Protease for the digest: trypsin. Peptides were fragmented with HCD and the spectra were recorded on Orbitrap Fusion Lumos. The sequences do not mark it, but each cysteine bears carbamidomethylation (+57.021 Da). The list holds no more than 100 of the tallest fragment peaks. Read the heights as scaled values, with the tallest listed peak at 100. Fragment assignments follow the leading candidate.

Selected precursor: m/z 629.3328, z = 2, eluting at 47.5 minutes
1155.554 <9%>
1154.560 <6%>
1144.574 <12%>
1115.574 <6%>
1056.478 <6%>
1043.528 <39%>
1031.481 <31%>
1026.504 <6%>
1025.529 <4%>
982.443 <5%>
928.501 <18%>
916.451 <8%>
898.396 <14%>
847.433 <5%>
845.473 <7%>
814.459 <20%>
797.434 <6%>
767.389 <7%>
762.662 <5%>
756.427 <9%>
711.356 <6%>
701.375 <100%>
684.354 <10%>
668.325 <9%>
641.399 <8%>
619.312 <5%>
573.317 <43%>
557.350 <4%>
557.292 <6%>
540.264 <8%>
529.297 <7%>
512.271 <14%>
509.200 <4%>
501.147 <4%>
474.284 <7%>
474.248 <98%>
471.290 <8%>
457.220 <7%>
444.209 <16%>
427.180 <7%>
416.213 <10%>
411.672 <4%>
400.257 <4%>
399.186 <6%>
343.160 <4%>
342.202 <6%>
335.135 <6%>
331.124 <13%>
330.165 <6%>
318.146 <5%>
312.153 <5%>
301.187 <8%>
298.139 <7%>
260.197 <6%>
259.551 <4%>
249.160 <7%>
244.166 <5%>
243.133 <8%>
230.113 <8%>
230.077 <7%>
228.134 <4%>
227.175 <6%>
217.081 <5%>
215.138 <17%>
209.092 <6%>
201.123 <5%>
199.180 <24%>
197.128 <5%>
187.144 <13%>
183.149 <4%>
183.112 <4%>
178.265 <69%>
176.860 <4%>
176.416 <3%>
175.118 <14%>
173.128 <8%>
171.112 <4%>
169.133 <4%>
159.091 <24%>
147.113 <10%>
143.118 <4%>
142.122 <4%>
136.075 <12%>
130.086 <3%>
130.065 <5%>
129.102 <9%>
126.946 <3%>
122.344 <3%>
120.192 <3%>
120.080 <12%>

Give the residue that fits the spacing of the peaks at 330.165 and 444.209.
Spacing 114.044 -> asparagine (N), residue mass 114.043.

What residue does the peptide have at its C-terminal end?
The residue is arginine (R).

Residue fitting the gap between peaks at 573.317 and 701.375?
Taking the difference yields 128.058, in agreement with glutamine (Q), residue mass 128.059.

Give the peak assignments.
y(1) (175.12), a(2) (187.14), b(2)-H2O (197.13), b(2) (215.14), TD internal (217.08), NI internal (228.13), DN internal (230.08), b(3)-H2O (312.15), b(3) (330.17), TDN internal (331.12), DNI internal (343.16), a(4) (416.21), b(4)-NH3 (427.18), b(4) (444.21), y(4)-NH3 (457.22), y(4) (474.25), a(5) (529.30), b(5)-NH3 (540.26), b(5) (557.29), y(5) (573.32), b(6)-NH3 (668.33), y(6)-NH3 (684.35), y(6) (701.38), b(7)-NH3 (767.39), y(7)-NH3 (797.43), y(7) (814.46), y(8) (928.50), y(9)-NH3 (1026.50), y(9) (1043.53), y(10) (1144.57)

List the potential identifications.
LTDNIQVPMAR [near certain, 99%]

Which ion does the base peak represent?
m/z 701.375 is assigned as y(6), that is, the last 6 residues (QVPMAR), charge 1+.

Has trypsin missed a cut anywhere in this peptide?
No missed sites.

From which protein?
AP-3 complex subunit beta (AP3B2, A0A2I3LMT2, Papio anubis), residues 533 to 543.

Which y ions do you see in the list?
y1, y4, y5, y6, y7, y8, y9 and y10.